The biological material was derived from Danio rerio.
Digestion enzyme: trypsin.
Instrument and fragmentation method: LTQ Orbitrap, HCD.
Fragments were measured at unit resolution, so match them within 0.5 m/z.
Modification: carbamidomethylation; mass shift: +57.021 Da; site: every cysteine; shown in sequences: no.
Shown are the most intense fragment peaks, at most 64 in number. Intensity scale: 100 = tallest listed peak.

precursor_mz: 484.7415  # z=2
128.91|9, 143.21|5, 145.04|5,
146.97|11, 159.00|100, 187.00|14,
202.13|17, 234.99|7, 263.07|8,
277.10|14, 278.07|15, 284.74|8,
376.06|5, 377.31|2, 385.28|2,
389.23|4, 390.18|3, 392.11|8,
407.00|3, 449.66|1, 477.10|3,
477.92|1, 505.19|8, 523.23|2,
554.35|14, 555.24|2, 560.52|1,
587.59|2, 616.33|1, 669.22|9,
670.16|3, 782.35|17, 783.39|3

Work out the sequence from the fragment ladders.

The precursor is at m/z 484.7415, its charge is 2+, and its neutral mass is 967.468 Da.

From a start of water plus a proton (19.018), the y ions read from the C-terminal end:
y1 146.97: +127.95 = K/Q
y2 278.07: +131.10 = M
y3 407.00: +128.93 = E
y4 554.35: +147.35 = F
y5 669.22: +114.87 = D
y6 782.35: +113.13 = L/I
MH+ exceeds the last y ion by 186.13, corresponding to a mass that would fit W, or A + D, or E + G, or S + V

Result: {186.13}LDFEM(K/Q), incomplete where a mass is shown. L is written for L/I.

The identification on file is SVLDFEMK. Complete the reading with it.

SV weighs 186.100, for the gap of 186.13.
Its calculated mass is 967.468 Da, and the precursor gives 967.468.

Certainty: secure, 99%
Fragment annotation: 146.97 y1+, 159.00 a2+, 187.00 b2+, 278.07 y2+, 389.23 y3-H2O+, 392.11 y6++, 407.00 y3+, 554.35 y4+, 555.24 y4+ M+1, 669.22 y5+, 670.16 y5+ M+1, 782.35 y6+, 783.39 y6+ M+1